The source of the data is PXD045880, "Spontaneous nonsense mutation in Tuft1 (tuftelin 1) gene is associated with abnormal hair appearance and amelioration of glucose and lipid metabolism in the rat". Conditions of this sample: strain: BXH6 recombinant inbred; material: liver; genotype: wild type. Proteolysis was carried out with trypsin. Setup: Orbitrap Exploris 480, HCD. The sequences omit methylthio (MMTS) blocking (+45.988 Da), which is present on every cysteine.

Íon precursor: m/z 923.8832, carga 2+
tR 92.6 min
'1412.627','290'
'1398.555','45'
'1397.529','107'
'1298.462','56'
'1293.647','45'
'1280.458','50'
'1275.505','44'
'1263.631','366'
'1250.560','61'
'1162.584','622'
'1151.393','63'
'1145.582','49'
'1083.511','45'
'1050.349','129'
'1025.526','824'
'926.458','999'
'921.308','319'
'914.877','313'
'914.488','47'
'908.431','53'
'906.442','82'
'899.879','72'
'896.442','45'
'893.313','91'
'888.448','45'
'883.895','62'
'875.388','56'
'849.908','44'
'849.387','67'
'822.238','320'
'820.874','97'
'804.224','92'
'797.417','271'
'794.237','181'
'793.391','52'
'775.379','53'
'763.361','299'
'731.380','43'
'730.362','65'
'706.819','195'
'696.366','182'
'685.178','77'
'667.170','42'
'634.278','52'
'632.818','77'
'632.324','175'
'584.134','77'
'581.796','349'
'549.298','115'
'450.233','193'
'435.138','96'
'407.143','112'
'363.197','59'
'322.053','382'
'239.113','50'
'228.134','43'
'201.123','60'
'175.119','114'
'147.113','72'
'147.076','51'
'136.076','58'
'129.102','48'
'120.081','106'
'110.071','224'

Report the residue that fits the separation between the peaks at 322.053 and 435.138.
For a gap of 113.085, the match is leucine or isoleucine (L/I), with residue mass 113.084.

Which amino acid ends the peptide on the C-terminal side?
The residue is arginine (R).

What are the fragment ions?
110.071 = imm. H, 120.081 = imm. F, 175.119 = y1, 239.113 = int(TH), 322.053 = b3, 363.197 = y3, 407.143 = a4, 435.138 = b4, 450.233 = y4, 549.298 = y5, 581.796 = y10^2, 584.134 = b5, 632.324 = y11^2, 667.170 = b6-H2O, 685.178 = b6, 696.366 = y6, 706.819 = y12^2, 763.361 = y13^2, 797.417 = y7, 804.224 = b7-H2O, 820.874 = y14^2, 822.238 = b7, 849.387 = y15^2, 893.313 = a8, 914.877 = precursor-H2O^2, 921.308 = b8, 926.458 = y8, 1025.526 = y9, 1050.349 = b9, 1151.393 = b10, 1162.584 = y10, 1263.631 = y11, 1280.458 = b11-H2O, 1298.462 = b11, 1397.529 = b12, 1412.627 = y12

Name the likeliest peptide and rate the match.
CGDLCTHVETFVSSTR (very high)